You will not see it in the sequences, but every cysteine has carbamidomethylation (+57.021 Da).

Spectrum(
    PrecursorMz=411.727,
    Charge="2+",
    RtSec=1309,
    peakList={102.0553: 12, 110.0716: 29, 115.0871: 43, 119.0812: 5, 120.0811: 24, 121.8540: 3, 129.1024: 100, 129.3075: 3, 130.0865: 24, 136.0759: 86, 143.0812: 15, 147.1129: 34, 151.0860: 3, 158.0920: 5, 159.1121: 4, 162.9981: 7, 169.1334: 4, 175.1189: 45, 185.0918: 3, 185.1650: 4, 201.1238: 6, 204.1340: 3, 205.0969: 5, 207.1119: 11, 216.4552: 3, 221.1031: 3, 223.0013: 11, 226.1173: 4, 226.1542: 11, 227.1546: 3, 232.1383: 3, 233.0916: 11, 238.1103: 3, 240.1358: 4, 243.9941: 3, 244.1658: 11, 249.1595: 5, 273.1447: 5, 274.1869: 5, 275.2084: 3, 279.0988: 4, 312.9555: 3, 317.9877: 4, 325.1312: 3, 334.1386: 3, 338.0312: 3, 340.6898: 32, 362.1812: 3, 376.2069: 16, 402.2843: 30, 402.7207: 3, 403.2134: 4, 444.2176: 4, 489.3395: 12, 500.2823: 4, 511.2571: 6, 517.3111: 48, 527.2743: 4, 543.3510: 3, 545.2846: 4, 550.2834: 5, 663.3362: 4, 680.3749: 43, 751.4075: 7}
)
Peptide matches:
#1 AAYDKVR, 0.99
Molecular formula: C36H59N11O11 | Calculated monoisotopic mass: 821.4396 Da | Explained intensity: 48% | Source protein: DnaJ homolog subfamily C member 17 (DNAJC17, Q9NVM6) | Location: 70-76 | Protein's organism: Homo sapiens | Order not fixed by the main ion series: none
Ion assignments: 115.0871 a2, 136.0759 imm(Y), 143.0812 b2, 158.0920 y1-NH3, 175.1189 y1, 274.1869 y2, 279.0988 YD internal, 340.6898 y5 2+, 376.2069 y6 2+, 402.2843 y3, 402.7207 parent-H2O 2+, 403.2134 parent-NH3 2+, 500.2823 y4-NH3, 517.3111 y4, 663.3362 y5-NH3, 680.3749 y5, 751.4075 y6

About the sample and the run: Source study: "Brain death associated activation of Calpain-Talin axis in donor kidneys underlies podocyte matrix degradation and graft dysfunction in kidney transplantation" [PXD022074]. Sample origin: Homo sapiens. Experimental condition: run type: fraction series; material: kidney cortex biopsy, pooled; fraction: gel slice 16. Digest: trypsin. Run on Q Exactive HF.